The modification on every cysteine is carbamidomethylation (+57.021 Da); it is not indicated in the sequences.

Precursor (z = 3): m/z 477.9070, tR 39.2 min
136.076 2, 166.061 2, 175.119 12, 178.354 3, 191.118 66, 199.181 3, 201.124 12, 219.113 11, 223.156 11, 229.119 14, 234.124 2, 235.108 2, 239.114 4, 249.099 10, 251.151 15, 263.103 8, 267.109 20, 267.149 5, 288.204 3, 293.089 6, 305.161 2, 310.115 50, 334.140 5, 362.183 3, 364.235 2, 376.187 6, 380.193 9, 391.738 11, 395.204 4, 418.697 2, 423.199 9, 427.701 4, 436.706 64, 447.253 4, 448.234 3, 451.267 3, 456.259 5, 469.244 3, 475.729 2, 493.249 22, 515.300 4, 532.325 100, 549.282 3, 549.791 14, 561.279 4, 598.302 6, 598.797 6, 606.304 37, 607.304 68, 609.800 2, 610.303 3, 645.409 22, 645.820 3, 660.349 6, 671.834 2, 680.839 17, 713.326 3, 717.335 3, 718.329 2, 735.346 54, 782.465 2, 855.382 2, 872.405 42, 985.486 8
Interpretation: AFDLLHEGTCLR
Match probability: 0.99
Formula: C62H98N18O19S
Calculated mass: 1430.6976 Da
Mass error: +1.1 ppm
Observed mass: 1430.699 Da
Assignments:
mz,ion
175.12,y1
191.12,a2
201.12,int DL-CO
219.11,b2
223.16,int LH-CO
229.12,int DL
235.11,int FD-CO
239.11,int HE-CO
249.10,int HE-H2O
251.15,int LH
263.10,int FD
267.11,int HE
288.20,y2
334.14,b3
362.18,int LHE-H2O
364.24,int LLH
376.19,int FDL
380.19,int LHE
427.70,y7-H2O++
436.71,y7++
448.23,y3
493.25,y8++
549.28,y4
549.79,y9++
598.30,y10-H2O++
598.80,y10-NH3++
606.30,y5
607.30,y10++
671.83,y11-H2O++
680.84,y11++
717.34,y6-H2O
735.35,y6
855.38,y7-NH3
872.41,y7
985.49,y8

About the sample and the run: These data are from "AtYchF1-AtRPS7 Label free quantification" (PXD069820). Taxon: Arabidopsis thaliana. Sample conditions: material: whole seedlings; time: 11 days old. Protease for the digest: trypsin. Note that the data were acquired on Orbitrap Fusion Lumos with HCD fragmentation.